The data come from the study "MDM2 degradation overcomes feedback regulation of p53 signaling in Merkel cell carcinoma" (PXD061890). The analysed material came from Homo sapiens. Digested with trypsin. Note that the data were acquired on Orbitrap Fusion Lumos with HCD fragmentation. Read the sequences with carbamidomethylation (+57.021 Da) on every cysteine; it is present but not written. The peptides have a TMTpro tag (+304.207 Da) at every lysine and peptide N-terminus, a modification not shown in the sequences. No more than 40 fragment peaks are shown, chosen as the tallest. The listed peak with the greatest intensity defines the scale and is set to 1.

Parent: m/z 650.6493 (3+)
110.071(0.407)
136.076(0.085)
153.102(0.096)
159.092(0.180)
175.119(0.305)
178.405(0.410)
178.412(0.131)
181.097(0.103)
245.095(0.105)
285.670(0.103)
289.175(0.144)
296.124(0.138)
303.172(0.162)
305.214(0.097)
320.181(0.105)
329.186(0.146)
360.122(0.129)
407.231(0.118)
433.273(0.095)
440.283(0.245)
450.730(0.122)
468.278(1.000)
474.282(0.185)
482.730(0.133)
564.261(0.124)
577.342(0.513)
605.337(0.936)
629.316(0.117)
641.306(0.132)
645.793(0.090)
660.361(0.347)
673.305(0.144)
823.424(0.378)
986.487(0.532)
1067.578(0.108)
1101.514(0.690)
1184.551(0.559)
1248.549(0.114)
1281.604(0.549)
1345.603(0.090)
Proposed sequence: YHPM(ox)DYYWWLR (very strong)
Modified residues: oxidation on M4 | Elemental formula: C89[13C]7H125N19[15N]2O21S | Precursor error: +0.3 ppm | Intensity explained: 82% | Taxon: Homo sapiens
Assigned peaks: b1 (468.278) | b2 (605.337) | y7 (1101.514) | y8-CH4SO (1184.551) | y9-CH4SO (1281.604) | y6 (986.487) | a2 (577.342) | imm. H (110.071) | y5 (823.424) | y4 (660.361) | y1 (175.119) | a1 (440.283) | y3 (474.282) | imm. W (159.092) | b2 2+ (303.172) | y9 2+ (673.305) | b5 2+ (482.730) | y9-CH4SO 2+ (641.306) | internal-PM(ox)D (360.122) | b6 2+ (564.261) | prec-CH4SO 3+ (629.316) | y8 (1248.549) | internal-PM(ox) (245.095) | tag ion (305.214) | b7 2+ (645.793) | y9 (1345.603) | imm. Y (136.076)